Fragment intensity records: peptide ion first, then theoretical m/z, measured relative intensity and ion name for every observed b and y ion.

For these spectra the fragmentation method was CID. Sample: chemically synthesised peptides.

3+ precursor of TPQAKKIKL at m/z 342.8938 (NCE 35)
132.102 1 y1
187.144 1 y3²⁺
199.108 4 b2
251.192 4 y4²⁺
260.197 1 y2
263.653 1 b5²⁺
315.239 1 y5²⁺
327.166 5 b3
327.700 5 b6²⁺
350.758 3 y6²⁺
373.281 3 y3
398.203 3 b4
414.787 15 y7²⁺
448.290 27 b8²⁺
463.313 100 y8²⁺
501.376 3 y4
526.298 2 b5
629.471 1 y5
654.393 1 b6
700.508 1 y6
767.477 1 b7
828.567 1 y7

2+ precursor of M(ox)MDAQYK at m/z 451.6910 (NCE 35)
147.113 7 y1
255.140 1 y4²⁺
279.083 20 b2
310.176 19 y2
378.173 10 y6²⁺
394.110 18 b3
438.235 7 y3
465.147 6 b4
509.272 15 y4
593.206 10 b5
624.299 100 y5
755.339 6 y6
756.269 14 b6

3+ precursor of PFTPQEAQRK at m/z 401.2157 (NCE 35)
147.113 1 y1
152.111 1 y2²⁺
216.140 1 y3²⁺
245.128 17 b2
251.658 18 y4²⁺
303.214 4 y2
316.180 2 y5²⁺
346.176 12 b3
380.209 3 y6²⁺
428.735 45 y7²⁺
431.272 10 y3
443.229 1 b4
479.259 100 y8²⁺
502.310 12 y4
528.267 5 b9²⁺
552.793 95 y9²⁺
571.287 4 b5
631.352 11 y5
700.330 5 b6
759.411 1 y6
771.367 1 b7
856.464 2 y7

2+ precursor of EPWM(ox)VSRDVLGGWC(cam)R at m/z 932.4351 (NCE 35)
335.150 4 y2
413.182 1 b3
424.216 3 y7²⁺
451.713 2 b7²⁺
481.729 2 y8²⁺
509.227 1 b8²⁺
521.229 3 y3
558.761 2 b9²⁺
560.217 4 b4
578.250 5 y4
603.296 5 y10²⁺
615.303 6 b10²⁺
635.272 23 y5
643.814 4 b11²⁺
652.830 7 y11²⁺
659.286 3 b5
672.324 6 b12²⁺
726.348 15 y12²⁺
746.318 4 b6
748.356 16 y6
819.387 41 y13²⁺
845.379 11 b14²⁺
847.424 100 y7
902.419 78 b7
962.451 13 y8
1017.446 43 b8
1118.552 5 y9
1205.584 8 y10
1229.598 7 b10
1286.620 5 b11
1304.653 3 y11
1343.641 2 b12
1529.721 3 b13
1637.768 1 y13
1689.751 6 b14